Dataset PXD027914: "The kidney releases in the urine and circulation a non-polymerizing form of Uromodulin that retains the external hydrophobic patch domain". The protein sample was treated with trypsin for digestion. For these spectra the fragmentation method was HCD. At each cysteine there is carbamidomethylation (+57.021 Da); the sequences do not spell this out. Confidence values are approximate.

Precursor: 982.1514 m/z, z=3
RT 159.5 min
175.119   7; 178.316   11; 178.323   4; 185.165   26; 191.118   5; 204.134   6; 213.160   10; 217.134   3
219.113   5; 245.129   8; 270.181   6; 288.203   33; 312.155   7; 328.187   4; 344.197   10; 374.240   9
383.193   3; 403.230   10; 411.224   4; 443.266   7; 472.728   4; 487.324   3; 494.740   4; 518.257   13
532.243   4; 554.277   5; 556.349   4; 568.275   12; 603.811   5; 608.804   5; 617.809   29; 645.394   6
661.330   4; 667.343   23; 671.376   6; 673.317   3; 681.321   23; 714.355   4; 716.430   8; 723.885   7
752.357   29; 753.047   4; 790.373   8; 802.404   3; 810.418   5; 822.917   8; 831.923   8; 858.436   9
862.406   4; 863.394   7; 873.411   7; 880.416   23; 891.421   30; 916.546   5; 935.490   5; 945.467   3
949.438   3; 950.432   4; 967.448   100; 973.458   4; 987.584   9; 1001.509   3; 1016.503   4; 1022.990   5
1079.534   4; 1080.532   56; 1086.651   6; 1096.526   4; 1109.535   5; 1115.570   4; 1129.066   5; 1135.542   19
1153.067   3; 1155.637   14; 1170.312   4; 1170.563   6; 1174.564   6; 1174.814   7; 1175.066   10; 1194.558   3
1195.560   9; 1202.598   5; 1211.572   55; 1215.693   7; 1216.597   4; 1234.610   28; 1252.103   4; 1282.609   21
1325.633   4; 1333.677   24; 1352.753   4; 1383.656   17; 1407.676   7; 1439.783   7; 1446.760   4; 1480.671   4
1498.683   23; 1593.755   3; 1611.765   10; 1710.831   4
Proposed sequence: AFADKQETPFVVIDTAMISQAYDDLR, probability 0.99
Mass error: -0.0 ppm; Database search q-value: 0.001; Measured neutral mass: 2943.432 Da; Order not fixed by the main ion series: A1-F2, A3-Q6
Peak identities: y1 175.119; int(VI-28) 185.165; a2 191.118; int(VI) 213.160; int(PF-28) 217.134; b2 219.113; int(PF) 245.129; y2 288.203; int(VID) 328.187; int(PFV) 344.197; y3 403.230; int(PFVV) 443.266; b9(2+) 494.740; y4 518.257; int(PFVVI) 556.349; b10(2+) 568.275; b11-18(2+) 608.804; b11(2+) 617.809; b6 661.330; b12(2+) 667.343; int(PFVVID) 671.376; y5 681.321; b13(2+) 723.885; y6 752.357; b7 790.373; b15-18(2+) 822.917; b15(2+) 831.923; b16-18(2+) 858.436; y7-18 862.406; y7-17 863.394; b8-18 873.411; y7 880.416; b8 891.421; y8-18 949.438; y8 967.448; y9 1080.532; b10 1135.542; y10 1211.572; b11-18 1216.597; b11 1234.610; y11 1282.609; b12 1333.677; y12 1383.656; b13 1446.760; y13-18 1480.671; y13 1498.683; y14-18 1593.755; y14 1611.765; y15 1710.831